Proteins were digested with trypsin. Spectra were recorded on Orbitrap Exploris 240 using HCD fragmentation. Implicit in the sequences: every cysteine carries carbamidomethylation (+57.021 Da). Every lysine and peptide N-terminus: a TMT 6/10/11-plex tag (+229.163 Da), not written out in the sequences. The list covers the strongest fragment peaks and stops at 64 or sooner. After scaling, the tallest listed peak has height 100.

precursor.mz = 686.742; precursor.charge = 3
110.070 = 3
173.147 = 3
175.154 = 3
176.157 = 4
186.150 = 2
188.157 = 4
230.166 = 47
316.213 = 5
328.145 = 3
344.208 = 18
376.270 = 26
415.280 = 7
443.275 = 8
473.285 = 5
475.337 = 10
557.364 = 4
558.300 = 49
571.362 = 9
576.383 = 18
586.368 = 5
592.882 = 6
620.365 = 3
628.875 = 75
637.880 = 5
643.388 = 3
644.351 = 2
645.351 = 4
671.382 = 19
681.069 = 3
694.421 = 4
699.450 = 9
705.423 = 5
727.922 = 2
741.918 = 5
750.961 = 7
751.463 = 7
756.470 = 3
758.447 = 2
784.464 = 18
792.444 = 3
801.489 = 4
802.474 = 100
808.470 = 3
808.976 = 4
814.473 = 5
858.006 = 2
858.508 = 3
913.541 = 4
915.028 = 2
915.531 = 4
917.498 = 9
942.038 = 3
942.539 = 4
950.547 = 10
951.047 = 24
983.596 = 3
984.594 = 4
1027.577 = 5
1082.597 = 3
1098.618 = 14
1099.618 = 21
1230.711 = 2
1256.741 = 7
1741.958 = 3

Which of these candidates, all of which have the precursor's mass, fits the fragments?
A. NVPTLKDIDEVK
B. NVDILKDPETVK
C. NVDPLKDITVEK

Option B, NVDILKDPETVK. b and y ions that find a matching peak: 7 for A, 20 for B and 8 for C.

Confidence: 0.99
Assigned peaks:
  376.270 y1
  475.337 y2
  576.383 y3
  705.423 y4
  802.474 y5
  917.498 y6
  637.880 y7²⁺
  694.421 y8²⁺
  750.961 y9²⁺
  808.470 y10²⁺
  858.006 y11²⁺
  344.208 b1
  443.275 b2
  558.300 b3
  671.382 b4
  784.464 b5
  571.362 b6²⁺
  1256.741 b7
  628.875 b7²⁺
  741.918 b9²⁺
  792.444 b10²⁺
  620.365 b7-NH3²⁺
  316.213 a1
  415.280 a2
  643.388 a4
  756.470 a5
  681.069 precursor-NH3³⁺
  328.145 int(PET)
  473.285 int(KD)
  586.368 int(LKD)
  699.450 int(DILK)
  230.166 cleaved tag
  751.463 y9²⁺ iso1
  808.976 y10²⁺ iso1
  858.508 y11²⁺ iso1